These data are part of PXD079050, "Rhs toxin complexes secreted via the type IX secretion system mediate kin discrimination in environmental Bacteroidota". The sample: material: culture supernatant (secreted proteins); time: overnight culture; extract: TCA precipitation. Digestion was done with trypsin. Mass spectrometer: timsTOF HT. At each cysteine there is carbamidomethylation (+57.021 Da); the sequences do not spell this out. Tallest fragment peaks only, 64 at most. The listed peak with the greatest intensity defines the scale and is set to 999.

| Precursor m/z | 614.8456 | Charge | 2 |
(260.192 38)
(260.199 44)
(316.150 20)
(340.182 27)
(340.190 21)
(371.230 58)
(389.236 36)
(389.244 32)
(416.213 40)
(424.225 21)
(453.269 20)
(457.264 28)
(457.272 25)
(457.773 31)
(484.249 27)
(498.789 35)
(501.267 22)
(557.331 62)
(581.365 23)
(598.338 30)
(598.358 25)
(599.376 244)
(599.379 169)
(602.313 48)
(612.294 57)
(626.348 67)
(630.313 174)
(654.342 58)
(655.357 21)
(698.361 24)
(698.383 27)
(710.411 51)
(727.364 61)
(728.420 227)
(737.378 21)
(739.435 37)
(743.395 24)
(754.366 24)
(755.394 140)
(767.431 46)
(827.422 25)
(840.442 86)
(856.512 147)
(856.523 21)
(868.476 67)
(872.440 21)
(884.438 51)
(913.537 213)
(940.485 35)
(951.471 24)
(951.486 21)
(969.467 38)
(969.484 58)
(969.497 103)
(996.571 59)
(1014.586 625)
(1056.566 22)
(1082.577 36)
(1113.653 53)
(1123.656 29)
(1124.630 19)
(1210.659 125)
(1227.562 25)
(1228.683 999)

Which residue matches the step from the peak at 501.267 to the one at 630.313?
The gap is 129.046, which matches glutamate (E), residue mass 129.043.

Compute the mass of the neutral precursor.
1227.677 Da. Working: subtract the proton mass 1.00728 from the m/z, then multiply by 2.

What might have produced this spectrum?
DVTGKEPIEIK - secure, 99%

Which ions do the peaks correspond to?
260.20 = y2, 316.15 = b3, 340.19 = EPI internal, 371.23 = y3-H2O, 389.24 = y3, 416.21 = TGKE internal, 453.27 = PIEI internal, 457.27 = y8²⁺, 498.79 = y9-H2O²⁺, 501.27 = b5, 557.33 = y10²⁺, 581.37 = y5-H2O, 599.38 = y5, 602.31 = a6, 612.29 = b6-H2O, 630.31 = b6, 710.41 = y6-H2O, 727.36 = b7, 728.42 = y6, 840.44 = b8, 856.51 = y7, 913.54 = y8, 951.47 = b9-H2O, 969.48 = b9, 996.57 = y9-H2O, 1014.59 = y9, 1082.58 = b10, 1113.65 = y10, 1228.68 = precursor

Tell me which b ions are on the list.
b3, b5, b6, b7, b8, b9 and b10.